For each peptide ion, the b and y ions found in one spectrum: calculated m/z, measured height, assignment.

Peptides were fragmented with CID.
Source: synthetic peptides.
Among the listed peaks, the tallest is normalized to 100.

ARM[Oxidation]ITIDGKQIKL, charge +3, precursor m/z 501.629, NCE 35
187.144 / 3 (y3++)
188.094 / 1 (b3++)
228.146 / 2 (b2)
251.173 / 1 (y4++)
260.197 / 14 (y2)
295.160 / 20 (b5++)
315.221 / 3 (y5++)
343.732 / 100 (y6++)
351.702 / 5 (b6++)
373.281 / 7 (y3)
375.181 / 4 (b3)
401.245 / 15 (y7++)
409.215 / 6 (b7++)
437.726 / 2 (b8++)
457.787 / 19 (y8++)
488.265 / 19 (b4)
508.311 / 1 (y9++)
564.853 / 1 (y10++)
565.803 / 16 (b10++)
589.313 / 40 (b5)
622.345 / 68 (b11++)
629.434 / 6 (y5)
638.371 / 4 (y11++)
686.392 / 95 (b12++)
686.456 / 95 (y6)
702.397 / 25 (b6)
716.421 / 1 (y12++)
801.483 / 30 (y7)
817.424 / 59 (b7)
874.445 / 5 (b8)
914.567 / 5 (y8)
1002.540 / 5 (b9)
1015.615 / 1 (y9)
1130.599 / 1 (b10)
1243.683 / 1 (b11)

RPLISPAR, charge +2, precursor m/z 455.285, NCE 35
175.119 / 33 (y1)
240.668 / 1 (b4++)
246.156 / 1 (y2)
254.161 / 10 (b2)
272.166 / 2 (y5++)
284.184 / 2 (b5++)
332.711 / 6 (b6++)
343.209 / 14 (y3)
367.245 / 6 (b3)
368.229 / 5 (b7++)
377.235 / 19 (y7++)
430.241 / 10 (y4)
480.329 / 11 (b4)
543.325 / 13 (y5)
567.361 / 31 (b5)
656.409 / 18 (y6)
664.414 / 2 (b6)
735.451 / 58 (b7)
753.462 / 100 (y7)

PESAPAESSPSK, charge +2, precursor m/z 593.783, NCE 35
227.103 / 20 (b2)
234.145 / 1 (y2)
314.135 / 11 (b3)
331.198 / 6 (y3)
385.172 / 19 (b4)
401.701 / 3 (y8++)
418.230 / 4 (y4)
437.219 / 1 (y9++)
480.735 / 1 (y10++)
482.225 / 1 (b5)
505.262 / 10 (y5)
545.257 / 1 (y11++)
553.262 / 1 (b6)
634.304 / 4 (y6)
682.304 / 4 (b7)
705.341 / 4 (y7)
769.336 / 1 (b8)
802.394 / 100 (y8)
856.368 / 3 (b9)
873.431 / 14 (y9)
953.421 / 1 (b10)
960.463 / 73 (y10)
1040.453 / 1 (b11)
1089.506 / 8 (y11)

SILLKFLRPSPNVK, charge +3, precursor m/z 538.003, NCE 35
201.123 / 10 (b2)
229.142 / 1 (y4++)
246.181 / 1 (y2)
278.197 / 1 (b5++)
314.207 / 11 (b3)
321.184 / 1 (y6++)
360.224 / 1 (y3)
399.235 / 4 (y7++)
408.273 / 1 (b7++)
427.292 / 2 (b4)
455.777 / 3 (y8++)
457.277 / 1 (y4)
486.324 / 20 (b8++)
529.311 / 13 (y9++)
544.309 / 1 (y5)
555.386 / 1 (b5)
578.366 / 1 (b10++)
593.359 / 34 (y10++)
626.892 / 1 (b11++)
641.362 / 14 (y6)
649.901 / 40 (y11++)
683.914 / 6 (b12++)
702.455 / 1 (b6)
706.443 / 100 (y12++)
733.448 / 13 (b13++)
762.985 / 1 (y13++)
797.463 / 1 (y7)
815.539 / 1 (b7)
910.547 / 1 (y8)
971.640 / 1 (b8)
1057.615 / 2 (y9)
1068.693 / 1 (b9)
1155.725 / 1 (b10)
1185.710 / 1 (y10)
1366.821 / 1 (b12)